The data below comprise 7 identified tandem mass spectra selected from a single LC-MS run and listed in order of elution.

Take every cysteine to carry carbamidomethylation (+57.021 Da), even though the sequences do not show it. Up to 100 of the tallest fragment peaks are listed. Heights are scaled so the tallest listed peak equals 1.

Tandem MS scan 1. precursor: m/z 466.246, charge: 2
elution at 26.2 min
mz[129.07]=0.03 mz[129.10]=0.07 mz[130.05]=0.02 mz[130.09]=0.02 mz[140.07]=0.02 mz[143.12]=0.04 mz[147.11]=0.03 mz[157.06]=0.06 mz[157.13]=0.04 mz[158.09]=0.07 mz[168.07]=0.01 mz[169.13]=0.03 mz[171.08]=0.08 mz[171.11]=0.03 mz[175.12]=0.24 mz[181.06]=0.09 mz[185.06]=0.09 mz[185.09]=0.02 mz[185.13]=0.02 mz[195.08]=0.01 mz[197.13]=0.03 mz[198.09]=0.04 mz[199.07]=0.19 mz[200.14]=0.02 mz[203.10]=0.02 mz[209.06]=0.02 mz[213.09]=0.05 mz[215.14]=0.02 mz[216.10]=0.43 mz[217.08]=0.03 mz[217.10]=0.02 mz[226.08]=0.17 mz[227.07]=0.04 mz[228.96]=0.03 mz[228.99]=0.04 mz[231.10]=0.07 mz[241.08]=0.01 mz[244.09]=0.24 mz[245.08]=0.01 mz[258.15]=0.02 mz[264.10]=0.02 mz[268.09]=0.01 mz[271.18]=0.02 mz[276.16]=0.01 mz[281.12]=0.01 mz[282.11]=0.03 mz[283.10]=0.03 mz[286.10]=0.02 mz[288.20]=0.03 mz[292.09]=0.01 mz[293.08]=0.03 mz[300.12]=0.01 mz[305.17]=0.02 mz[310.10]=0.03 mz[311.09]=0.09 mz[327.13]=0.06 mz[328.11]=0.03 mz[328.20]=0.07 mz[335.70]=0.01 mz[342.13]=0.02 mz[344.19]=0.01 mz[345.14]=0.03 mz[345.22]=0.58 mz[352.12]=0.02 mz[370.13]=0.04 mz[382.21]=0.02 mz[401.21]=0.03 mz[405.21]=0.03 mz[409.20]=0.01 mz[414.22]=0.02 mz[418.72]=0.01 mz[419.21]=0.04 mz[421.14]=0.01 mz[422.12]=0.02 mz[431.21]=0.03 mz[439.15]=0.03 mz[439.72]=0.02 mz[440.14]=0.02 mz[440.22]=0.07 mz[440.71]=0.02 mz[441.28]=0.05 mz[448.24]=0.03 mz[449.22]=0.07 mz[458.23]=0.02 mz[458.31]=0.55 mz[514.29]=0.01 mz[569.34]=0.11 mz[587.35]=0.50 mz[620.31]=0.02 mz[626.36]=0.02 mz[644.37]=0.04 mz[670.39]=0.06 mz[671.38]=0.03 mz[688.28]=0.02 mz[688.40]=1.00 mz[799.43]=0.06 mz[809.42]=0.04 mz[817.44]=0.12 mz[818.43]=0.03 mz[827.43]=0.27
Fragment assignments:
mz,ion
143.12,internal-IG-CO
158.09,y1-NH3+
171.11,internal-IG
175.12,y1+
203.10,internal-ET-CO
213.09,internal-ET-H2O
216.10,a2+
217.10,a2+ 13C
226.08,b2-H2O+
227.07,b2-NH3+
231.10,internal-ET
244.09,b2+
271.18,y2-NH3+
288.20,y2+
327.13,b3-H2O+
328.11,b3-NH3+
328.20,y3-NH3+
335.70,y6-H2O++
345.14,b3+
345.22,y3+
401.21,internal-TEIG
441.28,y4-NH3+
458.31,y4+
569.34,y5-H2O+
587.35,y5+
670.39,y6-H2O+
671.38,y6-NH3+
688.40,y6+
799.43,y7-H2O+
817.44,y7+
Possible identities:
1. NETEIGIR: 0.99
Molecular formula: C38H66N12O15; Measured neutral mass: 930.477 Da; Order not shown by the fragments: none

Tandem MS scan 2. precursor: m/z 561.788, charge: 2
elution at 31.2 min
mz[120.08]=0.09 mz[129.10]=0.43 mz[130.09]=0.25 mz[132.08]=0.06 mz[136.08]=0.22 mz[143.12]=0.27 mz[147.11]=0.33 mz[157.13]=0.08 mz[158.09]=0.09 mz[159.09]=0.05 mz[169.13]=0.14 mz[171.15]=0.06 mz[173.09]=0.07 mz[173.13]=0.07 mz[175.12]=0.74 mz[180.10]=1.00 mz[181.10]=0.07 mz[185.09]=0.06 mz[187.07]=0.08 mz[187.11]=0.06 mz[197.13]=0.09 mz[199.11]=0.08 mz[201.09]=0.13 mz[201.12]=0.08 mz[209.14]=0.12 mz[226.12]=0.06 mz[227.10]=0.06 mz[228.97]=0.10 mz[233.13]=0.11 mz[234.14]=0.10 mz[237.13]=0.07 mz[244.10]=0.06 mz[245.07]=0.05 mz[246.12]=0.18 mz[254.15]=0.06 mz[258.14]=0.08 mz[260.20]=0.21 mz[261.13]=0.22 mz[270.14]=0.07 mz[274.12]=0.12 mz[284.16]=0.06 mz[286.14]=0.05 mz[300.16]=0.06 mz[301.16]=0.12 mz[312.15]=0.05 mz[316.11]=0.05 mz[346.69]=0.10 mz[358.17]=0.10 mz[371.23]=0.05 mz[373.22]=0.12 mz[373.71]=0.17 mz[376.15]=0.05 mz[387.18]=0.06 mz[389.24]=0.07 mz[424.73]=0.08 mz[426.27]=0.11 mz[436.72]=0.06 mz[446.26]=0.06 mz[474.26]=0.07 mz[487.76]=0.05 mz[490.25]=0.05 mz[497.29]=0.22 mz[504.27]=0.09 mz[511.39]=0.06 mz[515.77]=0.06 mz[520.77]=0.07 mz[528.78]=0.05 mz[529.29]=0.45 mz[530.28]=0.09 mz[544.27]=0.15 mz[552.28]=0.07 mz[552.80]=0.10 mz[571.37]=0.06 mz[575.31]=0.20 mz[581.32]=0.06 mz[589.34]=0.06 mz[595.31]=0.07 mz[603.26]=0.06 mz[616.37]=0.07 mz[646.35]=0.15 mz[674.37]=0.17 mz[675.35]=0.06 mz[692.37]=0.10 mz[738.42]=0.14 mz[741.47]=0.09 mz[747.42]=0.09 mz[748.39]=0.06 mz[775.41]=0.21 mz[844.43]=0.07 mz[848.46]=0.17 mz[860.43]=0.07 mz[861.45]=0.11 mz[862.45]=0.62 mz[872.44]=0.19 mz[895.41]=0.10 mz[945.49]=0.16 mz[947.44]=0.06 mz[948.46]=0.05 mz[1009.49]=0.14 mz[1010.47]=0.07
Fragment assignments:
mz,ion
129.10,y1-H2O+
130.09,y1-NH3+
147.11,y1+
197.13,b2-CH4SO+
233.13,a2+
260.20,y2+
261.13,b2+
284.16,b3-CH4SO+
286.14,internal-VAD
316.11,internal-ADE
371.23,y3-H2O+
389.24,y3+
504.27,y4+
575.31,y5+
674.37,y6+
775.41,y7+
844.43,y8-H2O+
862.45,y8+
945.49,y9-CH4SO+
1009.49,y9+
Possible identities:
1. IM(+15.99)STVADELK: 0.99
Molecular formula: C47H83N11O18S; Measured neutral mass: 1121.561 Da; Order not shown by the fragments: none

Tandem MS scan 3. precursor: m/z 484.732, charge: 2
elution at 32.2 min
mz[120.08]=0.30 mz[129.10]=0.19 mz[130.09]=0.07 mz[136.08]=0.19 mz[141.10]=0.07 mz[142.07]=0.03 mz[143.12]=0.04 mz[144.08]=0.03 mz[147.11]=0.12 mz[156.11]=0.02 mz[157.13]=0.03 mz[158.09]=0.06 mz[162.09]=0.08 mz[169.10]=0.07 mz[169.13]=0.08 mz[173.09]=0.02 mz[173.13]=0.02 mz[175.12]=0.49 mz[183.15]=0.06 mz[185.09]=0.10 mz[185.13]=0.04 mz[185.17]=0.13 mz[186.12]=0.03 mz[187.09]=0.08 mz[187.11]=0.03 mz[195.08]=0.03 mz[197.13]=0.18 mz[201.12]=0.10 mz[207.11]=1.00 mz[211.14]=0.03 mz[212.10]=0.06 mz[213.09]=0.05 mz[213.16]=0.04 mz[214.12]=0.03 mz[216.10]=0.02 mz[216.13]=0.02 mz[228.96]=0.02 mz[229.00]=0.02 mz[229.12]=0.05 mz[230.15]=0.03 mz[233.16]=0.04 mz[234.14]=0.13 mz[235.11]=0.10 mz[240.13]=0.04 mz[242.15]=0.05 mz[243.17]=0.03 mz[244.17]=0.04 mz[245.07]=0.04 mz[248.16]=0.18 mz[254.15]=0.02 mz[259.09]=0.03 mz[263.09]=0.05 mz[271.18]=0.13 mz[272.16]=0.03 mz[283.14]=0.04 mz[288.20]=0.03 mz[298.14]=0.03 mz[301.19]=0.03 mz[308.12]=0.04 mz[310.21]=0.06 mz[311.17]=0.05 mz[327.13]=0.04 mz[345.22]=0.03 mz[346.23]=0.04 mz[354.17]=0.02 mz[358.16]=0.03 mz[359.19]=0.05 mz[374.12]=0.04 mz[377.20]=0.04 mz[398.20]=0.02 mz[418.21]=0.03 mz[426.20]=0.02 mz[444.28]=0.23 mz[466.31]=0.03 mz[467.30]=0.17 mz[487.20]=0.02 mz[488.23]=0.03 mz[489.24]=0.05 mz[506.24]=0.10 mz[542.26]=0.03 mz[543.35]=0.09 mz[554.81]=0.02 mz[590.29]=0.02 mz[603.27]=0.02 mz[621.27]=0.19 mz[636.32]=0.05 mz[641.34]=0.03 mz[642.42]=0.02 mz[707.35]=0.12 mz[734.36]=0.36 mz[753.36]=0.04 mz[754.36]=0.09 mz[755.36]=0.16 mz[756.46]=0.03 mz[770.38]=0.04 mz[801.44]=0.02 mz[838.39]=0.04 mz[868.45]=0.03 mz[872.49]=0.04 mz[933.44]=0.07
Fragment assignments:
mz,ion
120.08,imm. F
129.10,y1-H2O+
130.09,y1-NH3+
147.11,y1+
207.11,a2+
230.15,y2-H2O+
235.11,b2+
248.16,y2+
358.16,internal-LDE
359.19,y3-H2O+
374.12,internal-DEE
377.20,y3+
487.20,internal-LDEE
488.23,y4-H2O+
506.24,y4+
603.27,y5-H2O+
621.27,y5+
734.36,y6+
Possible identities:
1. SFLDEETK: 0.99
Molecular formula: C42H65N9O17; Measured neutral mass: 967.449 Da; Order not shown by the fragments: S1-F2
Probably co-isolated: MMAFAGADR (2+, m/z 485.22): y1+ 175.12, b2+ 263.09, y4+ 418.21, y5+ 489.24, y7+ 707.35, y8+ 838.39

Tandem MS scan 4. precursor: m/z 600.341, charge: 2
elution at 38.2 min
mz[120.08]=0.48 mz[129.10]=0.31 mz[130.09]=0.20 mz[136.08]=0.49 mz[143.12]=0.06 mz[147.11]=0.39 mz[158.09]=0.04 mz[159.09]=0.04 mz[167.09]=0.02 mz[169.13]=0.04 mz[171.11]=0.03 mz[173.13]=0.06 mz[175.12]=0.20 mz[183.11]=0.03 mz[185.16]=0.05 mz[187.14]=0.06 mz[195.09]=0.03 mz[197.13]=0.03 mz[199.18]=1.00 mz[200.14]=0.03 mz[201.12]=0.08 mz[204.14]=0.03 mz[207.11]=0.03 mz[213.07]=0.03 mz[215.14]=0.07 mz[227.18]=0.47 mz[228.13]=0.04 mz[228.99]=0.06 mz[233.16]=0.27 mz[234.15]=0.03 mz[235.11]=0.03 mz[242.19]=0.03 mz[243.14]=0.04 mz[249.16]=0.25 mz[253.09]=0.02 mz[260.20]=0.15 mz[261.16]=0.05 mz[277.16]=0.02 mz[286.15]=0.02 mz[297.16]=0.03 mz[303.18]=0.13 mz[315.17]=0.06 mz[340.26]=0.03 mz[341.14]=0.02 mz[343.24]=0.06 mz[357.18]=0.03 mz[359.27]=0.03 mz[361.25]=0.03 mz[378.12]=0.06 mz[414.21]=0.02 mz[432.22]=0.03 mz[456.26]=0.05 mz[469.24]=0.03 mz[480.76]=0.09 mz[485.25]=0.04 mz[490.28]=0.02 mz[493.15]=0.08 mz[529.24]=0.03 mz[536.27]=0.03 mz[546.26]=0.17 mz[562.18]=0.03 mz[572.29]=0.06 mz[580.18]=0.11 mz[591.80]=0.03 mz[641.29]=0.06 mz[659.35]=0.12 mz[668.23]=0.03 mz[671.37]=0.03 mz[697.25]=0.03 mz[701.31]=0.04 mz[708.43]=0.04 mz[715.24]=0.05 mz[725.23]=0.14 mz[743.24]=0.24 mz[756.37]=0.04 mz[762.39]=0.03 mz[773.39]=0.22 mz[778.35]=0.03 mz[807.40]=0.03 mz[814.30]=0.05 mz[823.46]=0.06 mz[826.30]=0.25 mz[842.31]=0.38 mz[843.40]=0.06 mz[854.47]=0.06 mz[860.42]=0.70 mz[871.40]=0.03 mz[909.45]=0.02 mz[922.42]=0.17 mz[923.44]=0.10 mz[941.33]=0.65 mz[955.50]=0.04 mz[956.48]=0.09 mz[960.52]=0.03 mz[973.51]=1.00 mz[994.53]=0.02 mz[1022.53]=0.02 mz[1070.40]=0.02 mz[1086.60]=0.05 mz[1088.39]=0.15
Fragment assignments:
mz,ion
158.09,y1-NH3+
175.12,y1+
199.18,a2+
227.18,b2+
286.15,y2-NH3+
297.16,internal-LSN-H2O
303.18,y2+
315.17,internal-LSN
340.26,b3+
357.18,internal-LNE
414.21,y3-H2O+
432.22,y3+
529.24,y4-NH3+
546.26,y4+
659.35,y5+
756.37,y6-NH3+
773.39,y6+
860.42,y7+
955.50,y8-H2O+
956.48,y8-NH3+
973.51,y8+
1086.60,y9+
Possible identities:
1. LILSNLNEQR: 0.99
Molecular formula: C51H90N16O17; Measured neutral mass: 1198.667 Da; Order not shown by the fragments: none

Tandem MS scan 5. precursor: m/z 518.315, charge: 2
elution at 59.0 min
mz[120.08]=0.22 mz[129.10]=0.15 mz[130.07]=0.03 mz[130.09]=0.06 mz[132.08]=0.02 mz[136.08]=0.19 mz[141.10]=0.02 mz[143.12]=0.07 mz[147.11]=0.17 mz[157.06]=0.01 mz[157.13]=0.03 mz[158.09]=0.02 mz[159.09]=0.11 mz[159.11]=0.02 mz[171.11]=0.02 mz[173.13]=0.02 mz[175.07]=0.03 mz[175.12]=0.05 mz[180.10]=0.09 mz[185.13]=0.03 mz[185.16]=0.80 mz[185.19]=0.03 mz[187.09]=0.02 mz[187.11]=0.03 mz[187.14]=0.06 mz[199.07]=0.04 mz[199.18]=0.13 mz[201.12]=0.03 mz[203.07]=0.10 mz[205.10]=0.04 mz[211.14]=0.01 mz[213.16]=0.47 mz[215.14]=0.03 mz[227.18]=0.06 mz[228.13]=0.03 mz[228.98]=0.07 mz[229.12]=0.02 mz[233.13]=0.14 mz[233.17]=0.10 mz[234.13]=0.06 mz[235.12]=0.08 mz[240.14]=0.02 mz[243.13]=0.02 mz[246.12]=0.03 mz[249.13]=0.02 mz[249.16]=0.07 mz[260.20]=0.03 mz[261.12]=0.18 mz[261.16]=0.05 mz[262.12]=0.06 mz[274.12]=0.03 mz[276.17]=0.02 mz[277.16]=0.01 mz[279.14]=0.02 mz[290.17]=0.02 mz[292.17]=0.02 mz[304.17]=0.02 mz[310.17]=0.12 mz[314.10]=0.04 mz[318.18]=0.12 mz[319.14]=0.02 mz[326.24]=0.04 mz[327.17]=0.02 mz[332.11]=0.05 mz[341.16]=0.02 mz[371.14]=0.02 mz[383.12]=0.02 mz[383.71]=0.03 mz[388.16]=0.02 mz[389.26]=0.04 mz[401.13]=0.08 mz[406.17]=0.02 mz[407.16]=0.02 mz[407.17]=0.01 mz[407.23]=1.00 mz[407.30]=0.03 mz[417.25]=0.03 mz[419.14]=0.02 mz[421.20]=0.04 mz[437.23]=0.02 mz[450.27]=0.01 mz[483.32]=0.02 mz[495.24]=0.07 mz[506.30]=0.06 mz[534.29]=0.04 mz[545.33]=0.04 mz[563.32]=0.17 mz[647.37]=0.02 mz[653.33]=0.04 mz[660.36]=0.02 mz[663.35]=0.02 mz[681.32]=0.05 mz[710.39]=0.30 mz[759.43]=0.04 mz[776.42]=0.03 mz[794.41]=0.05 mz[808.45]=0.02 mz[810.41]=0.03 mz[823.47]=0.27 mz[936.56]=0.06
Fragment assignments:
mz,ion
120.08,imm. F
129.10,y1-H2O+
130.09,y1-NH3+
136.08,imm. Y
147.11,y1+
185.16,a2+
199.18,internal-LL-CO
205.10,internal-FG
213.16,b2+
227.18,internal-LL
233.13,internal-PY-CO
233.17,internal-LF-CO
261.12,internal-PY
261.16,internal-LF
292.17,y2-H2O+
304.17,internal-FGV
310.17,y2+
318.18,internal-LFG
326.24,b3+
407.23,y3+
417.25,internal-LFGV
506.30,y4+
563.32,y5+
710.39,y6+
823.47,y7+
936.56,y8+
Possible identities:
1. VLLFGVPYK: 0.99
Molecular formula: C53H82N10O11; Measured neutral mass: 1034.615 Da; Order not shown by the fragments: none

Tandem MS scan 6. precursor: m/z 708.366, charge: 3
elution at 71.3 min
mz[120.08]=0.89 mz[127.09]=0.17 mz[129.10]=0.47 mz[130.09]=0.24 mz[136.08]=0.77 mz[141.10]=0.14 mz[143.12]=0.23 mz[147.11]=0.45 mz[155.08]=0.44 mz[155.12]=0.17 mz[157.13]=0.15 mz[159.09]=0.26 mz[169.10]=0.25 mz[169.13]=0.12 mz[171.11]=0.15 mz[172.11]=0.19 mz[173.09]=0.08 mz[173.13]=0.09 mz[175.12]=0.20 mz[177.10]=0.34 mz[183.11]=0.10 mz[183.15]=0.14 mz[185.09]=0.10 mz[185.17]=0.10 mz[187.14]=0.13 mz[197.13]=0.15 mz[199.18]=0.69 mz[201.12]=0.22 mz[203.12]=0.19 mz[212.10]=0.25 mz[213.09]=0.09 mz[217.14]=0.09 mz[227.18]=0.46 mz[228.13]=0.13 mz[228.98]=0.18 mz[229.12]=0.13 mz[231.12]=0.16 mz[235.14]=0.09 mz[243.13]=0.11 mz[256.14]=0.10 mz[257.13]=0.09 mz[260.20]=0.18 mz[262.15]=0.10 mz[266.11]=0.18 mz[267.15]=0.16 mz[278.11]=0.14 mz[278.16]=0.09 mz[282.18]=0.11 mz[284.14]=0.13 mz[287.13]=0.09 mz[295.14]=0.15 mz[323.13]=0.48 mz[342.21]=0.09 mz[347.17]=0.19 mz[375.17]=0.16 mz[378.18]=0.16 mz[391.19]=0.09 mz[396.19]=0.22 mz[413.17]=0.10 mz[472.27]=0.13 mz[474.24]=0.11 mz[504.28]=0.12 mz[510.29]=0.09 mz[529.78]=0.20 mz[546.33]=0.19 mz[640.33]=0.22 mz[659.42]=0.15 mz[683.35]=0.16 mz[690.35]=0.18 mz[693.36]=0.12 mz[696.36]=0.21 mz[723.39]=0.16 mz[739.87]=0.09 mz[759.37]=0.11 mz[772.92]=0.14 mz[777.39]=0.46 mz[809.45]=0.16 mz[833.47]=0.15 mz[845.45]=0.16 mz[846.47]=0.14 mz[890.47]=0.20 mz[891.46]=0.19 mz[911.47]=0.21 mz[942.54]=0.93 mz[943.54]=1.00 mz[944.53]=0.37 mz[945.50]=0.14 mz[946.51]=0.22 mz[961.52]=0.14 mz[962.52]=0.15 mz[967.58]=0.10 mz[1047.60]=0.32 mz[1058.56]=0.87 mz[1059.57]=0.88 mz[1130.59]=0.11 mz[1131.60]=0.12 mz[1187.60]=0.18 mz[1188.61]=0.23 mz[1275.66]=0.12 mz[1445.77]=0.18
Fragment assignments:
mz,ion
120.08,imm. F
129.10,y1-H2O+
130.09,y1-NH3+
136.08,imm. Y
147.11,y1+
177.10,a2+
212.10,internal-PGG
260.20,y2+
278.11,internal-GGY
284.14,b3-H2O+
375.17,internal-PGGY
474.24,internal-PGGYV
510.29,y4+
640.33,y18+++
696.36,y6+
723.39,y13++
772.92,y14++
809.45,y7+
845.45,y15-H2O++
911.47,y17++
946.51,y8+
1275.66,y11+
1445.77,y13+
Possible identities:
1. GFPGGYVGLDLTHLGESYIK: 0.98
Molecular formula: C99H147N23O29; Measured neutral mass: 2122.076 Da; Order not shown by the fragments: G1-F2, G4-Y6, G8-L9, D10-T12, G15-E16, S17-Y18

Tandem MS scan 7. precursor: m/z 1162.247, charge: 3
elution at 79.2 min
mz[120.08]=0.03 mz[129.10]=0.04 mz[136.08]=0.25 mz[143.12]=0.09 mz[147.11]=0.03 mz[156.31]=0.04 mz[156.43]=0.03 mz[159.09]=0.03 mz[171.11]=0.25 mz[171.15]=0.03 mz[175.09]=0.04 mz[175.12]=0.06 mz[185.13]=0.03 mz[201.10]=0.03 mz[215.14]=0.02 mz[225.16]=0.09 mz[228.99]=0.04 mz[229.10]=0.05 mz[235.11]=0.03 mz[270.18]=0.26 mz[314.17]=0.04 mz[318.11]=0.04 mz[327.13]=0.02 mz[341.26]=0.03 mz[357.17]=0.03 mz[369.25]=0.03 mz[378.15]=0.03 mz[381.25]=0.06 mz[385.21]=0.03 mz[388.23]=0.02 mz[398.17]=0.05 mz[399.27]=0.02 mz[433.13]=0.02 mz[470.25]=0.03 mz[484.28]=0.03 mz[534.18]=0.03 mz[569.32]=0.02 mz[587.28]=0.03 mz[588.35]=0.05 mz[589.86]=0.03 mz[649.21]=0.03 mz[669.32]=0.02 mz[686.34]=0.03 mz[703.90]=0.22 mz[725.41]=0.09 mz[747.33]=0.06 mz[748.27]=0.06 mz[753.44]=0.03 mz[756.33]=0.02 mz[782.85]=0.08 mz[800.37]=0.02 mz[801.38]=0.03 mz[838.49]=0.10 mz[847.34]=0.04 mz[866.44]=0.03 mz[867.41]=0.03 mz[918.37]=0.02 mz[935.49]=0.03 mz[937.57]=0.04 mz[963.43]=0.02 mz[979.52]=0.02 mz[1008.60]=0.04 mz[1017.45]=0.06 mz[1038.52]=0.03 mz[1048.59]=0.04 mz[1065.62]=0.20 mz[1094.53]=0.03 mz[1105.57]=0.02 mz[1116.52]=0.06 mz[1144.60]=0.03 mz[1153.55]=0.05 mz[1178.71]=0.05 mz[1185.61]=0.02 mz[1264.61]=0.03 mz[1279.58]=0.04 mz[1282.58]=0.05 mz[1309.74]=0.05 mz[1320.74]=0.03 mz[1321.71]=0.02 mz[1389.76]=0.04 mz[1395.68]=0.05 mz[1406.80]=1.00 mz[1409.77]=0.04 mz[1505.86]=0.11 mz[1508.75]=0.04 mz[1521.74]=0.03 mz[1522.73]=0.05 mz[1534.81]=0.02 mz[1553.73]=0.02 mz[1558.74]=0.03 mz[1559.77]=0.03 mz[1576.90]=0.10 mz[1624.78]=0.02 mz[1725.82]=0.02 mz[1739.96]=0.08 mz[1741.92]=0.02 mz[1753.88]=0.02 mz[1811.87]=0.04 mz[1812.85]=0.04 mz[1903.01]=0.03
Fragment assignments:
mz,ion
136.08,imm. Y
143.12,a2+
159.09,imm. W
171.11,b2+
175.12,y1+
235.11,internal-AY
270.18,b3+
314.17,internal-VVD
318.11,internal-DW(+15.99)
327.13,internal-YY
341.26,a4+
369.25,b4+
385.21,internal-AVVD
388.23,y3+
398.17,internal-AYY
433.13,internal-DW(+15.99)D
470.25,internal-PMIGA
484.28,b5+
569.32,internal-PMIGAV
588.35,y5+
589.86,y11++
686.34,b6+
703.90,y13++
725.41,y6+
753.44,y14++
801.38,b7+
838.49,y7+
937.57,y8+
1008.60,y9+
1017.45,b9+
1048.59,y10-NH3+
1065.62,y10+
1116.52,b10+
1178.71,y11+
1279.58,b11+
1309.74,y12+
1389.76,y13-NH3+
1406.80,y13+
1505.86,y14+
1558.74,y27++
1576.90,y15+
1739.96,y16+
1903.01,y17+
Possible identities:
1. VAVVDW(+15.99)DTDVYMTAYYAVPMIGAVLHTVNVR: 0.95
Molecular formula: C159H242N38O46S2; Measured neutral mass: 3483.719 Da; Order not shown by the fragments: V1-A2, T8-D9, M12-A14, T27-V28, N29-V30

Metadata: Conditions of this sample: organism: Metallosphaera javensis; material: whole cells; treatment: none (host monoculture). Protease used: trypsin. For these measurements the instrument was Orbitrap Exploris 480 and fragmentation was done by HCD.